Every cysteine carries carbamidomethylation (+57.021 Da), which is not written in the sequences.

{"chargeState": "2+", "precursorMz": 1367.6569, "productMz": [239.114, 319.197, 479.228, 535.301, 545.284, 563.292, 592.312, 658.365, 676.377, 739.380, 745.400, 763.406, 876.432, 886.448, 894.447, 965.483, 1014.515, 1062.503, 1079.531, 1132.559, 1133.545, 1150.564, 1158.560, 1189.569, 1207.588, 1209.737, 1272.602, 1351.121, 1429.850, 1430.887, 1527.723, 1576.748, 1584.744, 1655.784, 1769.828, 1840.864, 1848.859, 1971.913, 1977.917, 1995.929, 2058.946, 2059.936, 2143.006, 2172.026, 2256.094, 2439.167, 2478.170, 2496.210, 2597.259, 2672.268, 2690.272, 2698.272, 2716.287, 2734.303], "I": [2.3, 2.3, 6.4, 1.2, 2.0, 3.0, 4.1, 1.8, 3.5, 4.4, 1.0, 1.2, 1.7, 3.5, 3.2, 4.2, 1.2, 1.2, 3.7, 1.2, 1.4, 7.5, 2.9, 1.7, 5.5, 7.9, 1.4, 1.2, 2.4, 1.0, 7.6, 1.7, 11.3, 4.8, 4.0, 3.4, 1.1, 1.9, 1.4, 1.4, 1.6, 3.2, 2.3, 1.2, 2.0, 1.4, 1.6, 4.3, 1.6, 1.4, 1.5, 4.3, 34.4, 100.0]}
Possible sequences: {"HTGPGILSMANAGPGTNGSQFFLCTAK": "99%"}
Mods: only the fixed ones; Elemental formula: C118H184N34O37S2; Calculated monoisotopic mass: 2733.3003 Da; Mass error: -0.4 ppm; Explained intensity: 81%; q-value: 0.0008; Protein: Peptidyl-prolyl cis-trans isomerase (NEMVEDRAFT_v1g237586, A7SXN2); Location: 91-117; Organism: Nematostella vectensis
Assigned peaks:
319.197,y3
479.228,y4
592.312,y5
739.380,y6
886.448,y7
1014.515,y8
1158.560,y10
1272.602,y11
1527.723,y14
1584.744,y15
1655.784,y16
1769.828,y17
1840.864,y18
1971.913,y19
2058.946,y20
2172.026,y21
2439.167,y24
2496.210,y25
2597.259,y26
239.114,b2
563.292,b6
676.377,b7
763.406,b8
894.447,b9
965.483,b10
1079.531,b11
1150.564,b12
1207.588,b13
1576.748,b17
1848.859,b20
1995.929,b21
2143.006,b22
2256.094,b23
2478.170,y25-H2O
545.284,b6-H2O
658.365,b7-H2O
745.400,b8-H2O
876.432,b9-H2O
1062.503,b11-NH3
1132.559,b12-H2O
1133.545,b12-NH3
1189.569,b13-H2O
1977.917,b21-H2O
535.301,a6
2734.303,parent
2059.936,y20 isotope

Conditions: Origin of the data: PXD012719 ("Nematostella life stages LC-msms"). The analysed material came from Nematostella vectensis. Protease for the digest: trypsin. The experiment used Q Exactive as its mass spectrometer. Peaks come from MaxQuant's processed lists, in which most multiply charged fragments are given as 1+.